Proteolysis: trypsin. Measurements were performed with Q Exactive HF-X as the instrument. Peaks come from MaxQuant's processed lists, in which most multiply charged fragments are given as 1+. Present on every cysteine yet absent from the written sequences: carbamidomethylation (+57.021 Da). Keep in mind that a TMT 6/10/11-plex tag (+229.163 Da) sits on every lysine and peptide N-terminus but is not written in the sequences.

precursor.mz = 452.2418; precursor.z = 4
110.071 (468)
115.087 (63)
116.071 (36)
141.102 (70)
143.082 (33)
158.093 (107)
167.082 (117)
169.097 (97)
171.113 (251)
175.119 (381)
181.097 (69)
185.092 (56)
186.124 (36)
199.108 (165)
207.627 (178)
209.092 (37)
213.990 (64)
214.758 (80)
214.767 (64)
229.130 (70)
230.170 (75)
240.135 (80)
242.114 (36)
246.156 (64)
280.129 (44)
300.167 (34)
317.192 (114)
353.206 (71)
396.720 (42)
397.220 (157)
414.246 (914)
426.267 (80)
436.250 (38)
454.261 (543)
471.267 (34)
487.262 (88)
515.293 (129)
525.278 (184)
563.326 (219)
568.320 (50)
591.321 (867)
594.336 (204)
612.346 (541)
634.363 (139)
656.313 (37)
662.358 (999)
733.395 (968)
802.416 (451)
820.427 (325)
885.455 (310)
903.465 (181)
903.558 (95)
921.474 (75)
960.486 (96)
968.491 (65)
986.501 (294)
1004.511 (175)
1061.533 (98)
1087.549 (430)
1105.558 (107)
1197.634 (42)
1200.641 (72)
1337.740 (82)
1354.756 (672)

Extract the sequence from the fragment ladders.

Given a precursor m/z of 452.2418 and a charge of 4+, the neutral mass equals 1804.938 Da.

Beginning at water plus a proton (19.018), read the y ions from the C-terminus:
y1 175.119: +156.101 = R
y2 246.156: +71.037 = A
y3 317.192: +71.036 = A
y4 414.246: +97.054 = P
y5 515.293: +101.047 = T
y6 612.346: +97.053 = P
From the last y ion to the intact peptide (MH+): 1193.60 = residues not identified by this step

b series, N-terminal end first, starting from the mass of a proton (1.007):
b2 454.261: +453.254 = tentatively H + S, after taking off the terminal +229.16, order unknown
b3 591.321: +137.060 = H
b4 662.358: +71.037 = A
b5 733.395: +71.037 = A
b6 820.427: +87.032 = S
b7 921.474: +101.047 = T

Between the cleavages of b 921.474 and y 612.346, by the precursor mass: 273.13 = tentatively C(+57.02) + L/I, order unknown

The steps fix (453.254 Da)HAAST(273.13 Da)PTPAAR, where a mass stands for residues that they leave open.

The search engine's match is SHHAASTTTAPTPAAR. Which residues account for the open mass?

- (tmt)-SH: calculated 453.254, observed 453.254
- TTA: calculated 273.132, observed 273.13
Its calculated mass is 1804.938 Da, and the precursor gives 1804.938.

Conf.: 99%
Identified fragments: y1 (175.119) | y2 (246.156) | y3 (317.192) | y4 (414.246) | y4++ (207.627) | y5 (515.293) | y6 (612.346) | b2 (454.261) | b3 (591.321) | b4 (662.358) | b5 (733.395) | b6 (820.427) | b7 (921.474) | y1-NH3 (158.093) | y2-NH3 (229.130) | y3-NH3 (300.167) | y4-NH3 (397.220) | y6-H2O (594.336) | b2-H2O (436.250) | b6-H2O (802.416) | b7-H2O (903.465) | b8-H2O (1004.511) | b9-H2O (1105.558) | a2 (426.267) | a3 (563.326) | a4 (634.363) | int. AA-CO (115.087) | int. AP-CO (141.102) | int. AA (143.082) | int. AP (169.097) | int. PT-CO (171.113) | int. PT-H2O (181.097) | int. PT (199.108) | int. PAA (240.135) | imm. H (110.071) | cleaved tag (230.170)